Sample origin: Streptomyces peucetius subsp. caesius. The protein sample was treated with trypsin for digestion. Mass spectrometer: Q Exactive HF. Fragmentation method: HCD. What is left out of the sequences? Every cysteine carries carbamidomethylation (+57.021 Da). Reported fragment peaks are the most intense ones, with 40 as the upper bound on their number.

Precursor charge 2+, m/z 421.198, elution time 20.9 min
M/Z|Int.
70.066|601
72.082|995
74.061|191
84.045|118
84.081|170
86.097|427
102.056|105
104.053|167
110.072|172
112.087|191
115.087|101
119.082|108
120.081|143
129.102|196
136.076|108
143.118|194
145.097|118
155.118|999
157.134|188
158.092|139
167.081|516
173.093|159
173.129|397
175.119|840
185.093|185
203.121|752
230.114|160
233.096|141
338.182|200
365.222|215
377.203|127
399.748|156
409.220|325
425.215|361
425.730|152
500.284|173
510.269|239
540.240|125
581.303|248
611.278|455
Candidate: VMADSYR [99%]
Molecular formula: C35H56N10O12S
Matched intensity: 38%
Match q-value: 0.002
Species: Streptomyces peucetius
Measured neutral mass: 840.381 Da
Residues whose order the peaks leave open: V1-M2
Peak annotations: 72.082 immonium V, 104.053 immonium M, 112.087 immonium R-NH3, 136.076 immonium Y, 158.092 y1-NH3, 175.119 y1, 203.121 a2, 338.182 y2, 425.215 y3, 540.240 y4, 611.278 y5